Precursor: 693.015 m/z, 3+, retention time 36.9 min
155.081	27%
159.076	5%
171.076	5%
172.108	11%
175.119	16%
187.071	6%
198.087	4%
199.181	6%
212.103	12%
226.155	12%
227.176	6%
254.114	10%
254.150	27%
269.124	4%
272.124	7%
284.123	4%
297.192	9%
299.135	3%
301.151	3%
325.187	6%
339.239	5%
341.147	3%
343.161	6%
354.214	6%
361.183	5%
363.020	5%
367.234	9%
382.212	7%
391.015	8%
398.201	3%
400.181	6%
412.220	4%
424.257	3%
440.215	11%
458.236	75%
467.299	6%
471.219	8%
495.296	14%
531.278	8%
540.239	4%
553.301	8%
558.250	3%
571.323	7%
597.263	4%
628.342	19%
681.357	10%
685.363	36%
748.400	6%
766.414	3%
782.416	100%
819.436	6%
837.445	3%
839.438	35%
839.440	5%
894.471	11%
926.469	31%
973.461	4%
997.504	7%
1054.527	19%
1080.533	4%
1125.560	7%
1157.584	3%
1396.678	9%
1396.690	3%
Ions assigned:
- 175.12: y1 +R
- 361.18: y3 +GE
- 458.24: y4 +P
- 571.32: y5 +L
- 628.34: y6 +G
- 685.36: y7 +G
- 782.42: y8 +P
- 839.44: y9 +G
- 926.47: y10 +S
- 997.50: y11 +A
- 1054.53: y12 +G
- 1125.56: y13 +A
- 1396.68: y16 +P[Oxidation]GT
- 187.07: b2 +GE
- 284.12: b3 +P
- 341.15: b4 +G
- 440.22: b5 +V
- 553.30: b6 +L
- 681.36: b8 +GA
- 1080.53: b13
- 159.08: a2
- 412.22: a5
- 155.08: int(PG)
- 171.08: int(P[Oxidation]G)
- 212.10: int(GPG)
- 254.11: int(P[Oxidation]GT-H2O)
- 254.15: int(PGV)
- 269.12: int(GPGG)
- 272.12: int(P[Oxidation]GT)
- 299.14: int(GAP[Oxidation]G)
- 301.15: int(TAGA)
- 325.19: int(PGGL)
- 343.16: int(AP[Oxidation]GT)
- 367.23: int(PGVL)
- 400.18: int(P[Oxidation]GTAG)
- 424.26: int(PGVLG)
- 471.22: int(P[Oxidation]GTAGA)
- 495.30: int(PGVLGA)
Candidates, best first:
1. GEPGVLGAP[Oxidation]GTAGASGPGGLPGER, 0.70
2. another sequence or form, 0.30
Observed mass: 2076.023 Da

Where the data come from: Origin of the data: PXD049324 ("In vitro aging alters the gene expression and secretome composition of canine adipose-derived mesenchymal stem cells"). The sample derives from Canis lupus familiaris. Sample details: strain: adipose-derived mesenchymal stem cells; material: secretome (conditioned culture medium); health: healthy donor; medium: serum-free DMEM low glucose, 48 h; extract: TCA/deoxycholate protein precipitation, trypsin digest. Proteins were digested with trypsin. MS/MS acquired on Q Exactive Plus.